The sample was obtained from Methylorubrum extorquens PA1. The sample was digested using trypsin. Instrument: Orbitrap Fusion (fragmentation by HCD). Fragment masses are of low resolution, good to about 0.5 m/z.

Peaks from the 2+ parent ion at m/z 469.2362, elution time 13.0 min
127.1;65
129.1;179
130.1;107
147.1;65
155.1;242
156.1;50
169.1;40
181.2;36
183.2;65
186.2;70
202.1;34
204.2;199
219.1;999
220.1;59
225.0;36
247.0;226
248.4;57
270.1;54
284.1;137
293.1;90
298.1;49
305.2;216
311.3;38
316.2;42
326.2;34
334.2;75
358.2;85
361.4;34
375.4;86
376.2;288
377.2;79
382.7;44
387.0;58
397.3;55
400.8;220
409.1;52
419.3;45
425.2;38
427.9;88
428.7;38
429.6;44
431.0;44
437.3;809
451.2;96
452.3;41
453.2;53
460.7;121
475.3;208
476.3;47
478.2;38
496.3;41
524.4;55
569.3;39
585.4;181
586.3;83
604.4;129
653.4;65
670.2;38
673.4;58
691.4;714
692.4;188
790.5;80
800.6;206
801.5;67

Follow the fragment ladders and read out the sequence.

Precursor record: m/z 469.2362 | charge 2+ | neutral mass 936.458 Da.

y ions in order from the C-terminus, measured from water plus a proton (19.018):
y1 147.1: +128.1 = K/Q
y2 204.2: +57.1 = G
y3 305.2: +101.0 = T
y4 376.2: +71.0 = A
y5 475.3: +99.1 = V
y6 604.4: +129.1 = E
y7 691.4: +87.0 = S
y8 790.5: +99.1 = V
Delta (MH+ - last y): 147.0 = tentatively F, or M(+15.99)

The b-ion series, read from the N-terminus, with a start of 1.007 (one proton):
b2 247.0: +246.0 = possibly D + M, or F + V, or M(+15.99) + V
b3 334.2: +87.2 = S

Partial sequence: {147.0}VSEVATG(K/Q).

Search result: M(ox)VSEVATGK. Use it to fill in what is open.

M(ox) accounts for the 147.0 gap (calc. 147.035).
Calculated mass 936.459 Da; observed 936.458 Da.

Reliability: confident
Matched peaks: y1-H2O 129.1, y1 147.1, y2-H2O 186.2, y2 204.2, a2 219.1, b2 247.0, y3 305.2, b3-H2O 316.2, b3 334.2, y4-H2O 358.2, y4 376.2, y4 iso1 377.2, y5 475.3, y5 iso1 476.3, y6 604.4, y7-H2O 673.4, y7 691.4, y7 iso1 692.4, y8 790.5